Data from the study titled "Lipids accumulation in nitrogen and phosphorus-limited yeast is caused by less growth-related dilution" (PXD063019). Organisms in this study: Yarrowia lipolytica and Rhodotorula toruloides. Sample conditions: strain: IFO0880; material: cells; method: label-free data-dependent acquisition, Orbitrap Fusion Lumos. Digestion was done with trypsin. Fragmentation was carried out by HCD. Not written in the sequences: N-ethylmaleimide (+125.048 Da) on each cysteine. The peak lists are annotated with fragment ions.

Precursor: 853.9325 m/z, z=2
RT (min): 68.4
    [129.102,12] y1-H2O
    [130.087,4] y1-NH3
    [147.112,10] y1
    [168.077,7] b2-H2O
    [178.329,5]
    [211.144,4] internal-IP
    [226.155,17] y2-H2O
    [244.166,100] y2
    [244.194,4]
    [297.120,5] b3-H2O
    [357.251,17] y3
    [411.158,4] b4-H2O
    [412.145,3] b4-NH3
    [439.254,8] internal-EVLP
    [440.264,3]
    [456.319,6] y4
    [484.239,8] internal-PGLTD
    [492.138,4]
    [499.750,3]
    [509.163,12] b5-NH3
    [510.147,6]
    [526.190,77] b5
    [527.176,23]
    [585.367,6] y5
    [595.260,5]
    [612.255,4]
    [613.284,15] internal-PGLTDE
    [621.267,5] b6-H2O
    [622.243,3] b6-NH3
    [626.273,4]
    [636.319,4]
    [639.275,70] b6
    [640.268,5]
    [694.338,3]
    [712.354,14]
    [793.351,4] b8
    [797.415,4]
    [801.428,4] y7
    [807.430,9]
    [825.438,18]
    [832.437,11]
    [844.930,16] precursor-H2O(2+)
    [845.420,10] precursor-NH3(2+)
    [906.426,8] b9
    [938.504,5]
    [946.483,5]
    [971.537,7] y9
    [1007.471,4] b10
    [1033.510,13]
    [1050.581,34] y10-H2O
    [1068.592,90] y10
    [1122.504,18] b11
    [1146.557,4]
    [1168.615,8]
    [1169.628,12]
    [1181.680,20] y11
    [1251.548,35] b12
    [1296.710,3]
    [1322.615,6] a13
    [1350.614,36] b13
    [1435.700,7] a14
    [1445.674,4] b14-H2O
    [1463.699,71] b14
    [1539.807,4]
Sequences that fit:
1. QGEND[Dehydrated]IPGLTDEVLPK - about even, 55%
2. QGE[Dehydrated]NDIPGLTDEVLPK - less likely, 35%
3. none of these - less likely, 10%
Localization is not certain.